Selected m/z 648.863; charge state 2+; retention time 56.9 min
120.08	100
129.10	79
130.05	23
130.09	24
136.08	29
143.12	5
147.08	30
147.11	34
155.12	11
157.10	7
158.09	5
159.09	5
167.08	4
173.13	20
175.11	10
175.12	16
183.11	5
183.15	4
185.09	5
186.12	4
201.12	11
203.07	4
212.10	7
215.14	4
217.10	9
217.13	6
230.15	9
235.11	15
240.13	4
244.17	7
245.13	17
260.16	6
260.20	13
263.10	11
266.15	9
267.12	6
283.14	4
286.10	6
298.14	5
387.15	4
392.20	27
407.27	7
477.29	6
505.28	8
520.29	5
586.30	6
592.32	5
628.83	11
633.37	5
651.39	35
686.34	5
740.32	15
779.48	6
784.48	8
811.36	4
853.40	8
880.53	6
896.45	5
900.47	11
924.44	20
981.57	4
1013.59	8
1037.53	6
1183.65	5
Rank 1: LSDTTKPFFLK (confidence 99%)
Modified residues: none; Chemical formula: C62H97N13O17; Calculated monoisotopic mass: 1295.7125 Da; Bond coverage: 9 of 10; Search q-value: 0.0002; Protein's organism: Treponema denticola; Neutral mass: 1295.711 Da
Peak assignments: 120.08 [Imm-F] | 129.10 [y1-18] | 130.09 [y1-17] | 147.11 [y1] | 173.13 [a2] | 183.11 [b2-18] | 201.12 [b2] | 260.20 [y2] | 298.14 [b3-18] | 392.20 [int(PFF)] | 407.27 [y3] | 505.28 [int(PFFL)] | 520.29 [int(KPFF)] | 592.32 [y10(2+)] | 651.39 [y5] | 779.48 [y6] | 880.53 [y7] | 981.57 [y8] | 1037.53 [b9] | 1183.65 [y10]

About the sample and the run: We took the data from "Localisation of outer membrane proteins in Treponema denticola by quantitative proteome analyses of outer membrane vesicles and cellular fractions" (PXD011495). The sample comes from Treponema denticola ATCC 35405. Sample conditions: strain: ATCC 35405. Digestion of the proteins employed trypsin. Spectra were acquired on Q Exactive.